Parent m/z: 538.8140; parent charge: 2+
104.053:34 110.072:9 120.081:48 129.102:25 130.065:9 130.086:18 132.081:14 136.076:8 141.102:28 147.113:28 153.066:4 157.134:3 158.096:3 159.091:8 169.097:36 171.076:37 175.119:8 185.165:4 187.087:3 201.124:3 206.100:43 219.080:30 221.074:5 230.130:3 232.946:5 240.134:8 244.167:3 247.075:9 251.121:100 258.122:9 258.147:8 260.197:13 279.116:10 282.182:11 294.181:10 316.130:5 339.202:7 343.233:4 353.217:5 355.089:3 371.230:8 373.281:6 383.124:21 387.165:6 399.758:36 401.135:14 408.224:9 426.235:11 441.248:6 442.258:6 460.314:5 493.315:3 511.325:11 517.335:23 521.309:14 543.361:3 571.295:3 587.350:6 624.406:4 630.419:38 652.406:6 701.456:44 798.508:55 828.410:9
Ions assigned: 147.11 [y1 +K] | 260.20 [y2 +L] | 373.28 [y3 +L] | 460.31 [y4 +S] | 517.34 [y5 +G] | 630.42 [y6 +L] | 701.46 [y7 +A] | 798.51 [y8 +P] | 399.76 [y8++] | 279.12 [b2 +MF] | 129.10 [y1-H2O] | 130.09 [y1-NH3] | 251.12 [a2] | 141.10 [int(PA-CO)] | 169.10 [int(PA)] | 201.12 [int(SL)] | 240.13 [int(LGS-H2O)] | 258.15 [int(LGS)] | 282.18 [int(PAL)] | 339.20 [int(PALG)] | 371.23 [int(LGSL)] | 426.24 [int(PALGS)] | 104.05 [imm M] | 120.08 [imm F]
Match: MFPALGSLLK, 99%
Theoretical neutral mass: 1075.6100 Da
Intensity explained: 62%
Cleavages seen: 8 of 9
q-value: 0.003
Cleavage: one end was not made by the enzyme
Order not shown by the fragments: M1-F2

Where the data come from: The biological source of the sample is Drosophila melanogaster. Experimental condition: strain: w1118; material: ovary; genotype: wild type (control); time: 3-5 days old; treatment: Nxf3 immunoprecipitation; extract: anti-Nxf3 immunoprecipitate, on-bead trypsin digest. Protease used: trypsin. Data were collected with HCD fragmentation on Q Exactive HF.